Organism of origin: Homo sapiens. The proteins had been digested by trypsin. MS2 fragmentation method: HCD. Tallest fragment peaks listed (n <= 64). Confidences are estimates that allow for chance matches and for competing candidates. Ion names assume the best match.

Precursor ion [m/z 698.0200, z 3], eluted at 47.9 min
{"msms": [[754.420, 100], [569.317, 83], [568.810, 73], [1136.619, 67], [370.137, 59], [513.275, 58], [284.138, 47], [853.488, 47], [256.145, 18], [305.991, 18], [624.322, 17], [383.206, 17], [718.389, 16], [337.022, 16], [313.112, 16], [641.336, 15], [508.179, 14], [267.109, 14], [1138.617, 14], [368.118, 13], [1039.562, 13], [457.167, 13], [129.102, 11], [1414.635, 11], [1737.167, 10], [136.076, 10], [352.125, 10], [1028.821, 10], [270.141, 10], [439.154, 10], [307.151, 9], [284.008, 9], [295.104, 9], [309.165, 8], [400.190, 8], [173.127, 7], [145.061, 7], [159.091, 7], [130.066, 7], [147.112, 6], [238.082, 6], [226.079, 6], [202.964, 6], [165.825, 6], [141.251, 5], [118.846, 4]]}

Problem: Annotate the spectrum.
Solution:
y1 147.112
y5 513.275
y6 641.336
y7 754.420
y8 853.488
y9 1039.562
y10 1136.619
y10++ 568.810
y13++ 718.389
b4 313.112
b5 370.137
b6 457.167
y1-H2O 129.102
b3-H2O 238.082
b4-H2O 295.104
b5-H2O 352.125
b6-H2O 439.154
internal GS 145.061
internal PW-CO 256.145
internal PW 284.138
internal PWV 383.206
imm(W) 159.091

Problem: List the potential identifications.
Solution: (pyro)-QGSGGSSILGEPWVLQGHATK (confidence 99%)

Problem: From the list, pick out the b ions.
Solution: b4, b5 and b6.

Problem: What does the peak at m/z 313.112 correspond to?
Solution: That peak, m/z 313.112, is b4: the first 4 residues (QGSG), charge 1+.